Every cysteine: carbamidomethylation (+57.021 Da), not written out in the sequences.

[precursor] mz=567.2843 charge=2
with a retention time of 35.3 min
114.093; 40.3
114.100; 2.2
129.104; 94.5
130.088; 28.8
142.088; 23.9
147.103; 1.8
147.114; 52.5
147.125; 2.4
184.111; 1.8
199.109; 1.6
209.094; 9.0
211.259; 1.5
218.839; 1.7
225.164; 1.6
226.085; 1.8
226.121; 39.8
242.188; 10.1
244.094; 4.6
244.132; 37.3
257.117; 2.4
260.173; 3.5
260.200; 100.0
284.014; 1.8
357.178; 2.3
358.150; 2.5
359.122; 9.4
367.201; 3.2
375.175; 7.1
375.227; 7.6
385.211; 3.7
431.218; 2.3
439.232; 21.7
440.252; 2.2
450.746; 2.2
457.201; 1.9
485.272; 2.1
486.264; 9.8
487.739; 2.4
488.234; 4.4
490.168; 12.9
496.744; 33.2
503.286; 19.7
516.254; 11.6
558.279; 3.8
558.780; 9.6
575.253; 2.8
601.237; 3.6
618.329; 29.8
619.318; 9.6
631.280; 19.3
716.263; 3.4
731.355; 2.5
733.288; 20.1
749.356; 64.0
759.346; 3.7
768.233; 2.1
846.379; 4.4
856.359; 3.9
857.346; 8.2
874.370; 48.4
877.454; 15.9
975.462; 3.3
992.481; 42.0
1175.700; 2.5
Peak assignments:
147.11: y1 +K
260.20: y2 +L
375.23: y3 +D
503.29: y4 +Q
749.36: y6 +MD
877.45: y7 +K
439.23: y7^2
992.48: y8 +D
496.74: y8^2
142.09: b1 +[Acetyl]-V
257.12: b2 +D
385.21: b3 +K
516.25: b4 +M
631.28: b5 +D
759.35: b6 +Q
874.37: b7 +D
129.10: y1-H2O
130.09: y1-NH3
242.19: y2-H2O
485.27: y4-H2O
486.26: y4-NH3
975.46: y8-NH3
487.74: y8-H2O^2
488.23: y8-NH3^2
367.20: b3-H2O
856.36: b7-H2O
857.35: b7-NH3
114.09: a1
846.38: a7
558.28: precursor-H2O^2
244.09: internal DQ
244.13: internal DK
357.18: internal QDL
359.12: internal DQD
375.18: internal DKM
490.17: internal MDQD
Suggested sequence: [Acetyl]-VDKMDQDLK
Probability correct: 0.99
PTMs: acetylation on the N-terminus
Formula: C47H80N12O18S
Monoisotopic mass: 1132.5434 Da
Share of listed intensity explained: 82%
Organism: Homo sapiens
Measured neutral mass: 1132.554 Da
Stretches of unproven order: none

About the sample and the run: Organism of origin: Homo sapiens. Fragmentation: HCD.